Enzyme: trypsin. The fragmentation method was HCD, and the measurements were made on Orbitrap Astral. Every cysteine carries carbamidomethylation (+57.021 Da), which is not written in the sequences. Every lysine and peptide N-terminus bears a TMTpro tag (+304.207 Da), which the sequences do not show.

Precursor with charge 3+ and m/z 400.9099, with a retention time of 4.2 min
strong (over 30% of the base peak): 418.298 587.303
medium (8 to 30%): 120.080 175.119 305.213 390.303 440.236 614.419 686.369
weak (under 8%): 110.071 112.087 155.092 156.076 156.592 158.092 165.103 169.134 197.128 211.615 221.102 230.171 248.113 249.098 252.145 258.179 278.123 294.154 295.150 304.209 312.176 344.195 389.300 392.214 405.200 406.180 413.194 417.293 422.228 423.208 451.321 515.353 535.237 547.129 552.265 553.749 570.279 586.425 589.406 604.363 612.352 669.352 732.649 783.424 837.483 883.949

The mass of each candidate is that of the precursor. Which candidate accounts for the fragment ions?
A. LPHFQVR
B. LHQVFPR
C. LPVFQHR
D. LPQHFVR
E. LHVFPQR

Pick C, LPVFQHR.

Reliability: 99%
Assignments: 175.119 (y1); 312.176 (y2); 156.592 (y2++); 440.236 (y3); 587.303 (y4); 294.154 (y4++); 686.369 (y5); 783.424 (y6); 392.214 (y6++); 418.298 (b1); 515.353 (b2); 614.419 (b3); 158.092 (y1-NH3); 295.150 (y2-NH3); 422.228 (y3-H2O); 423.208 (y3-NH3); 570.279 (y4-NH3); 669.352 (y5-NH3); 390.303 (a1); 586.425 (a3); 169.134 (internal PV-CO); 197.128 (internal PV); 344.195 (internal PVF); 413.194 (internal FQH); 110.071 (imm H); 112.087 (imm R-NH3); 120.080 (imm F); 305.213 (tag ion)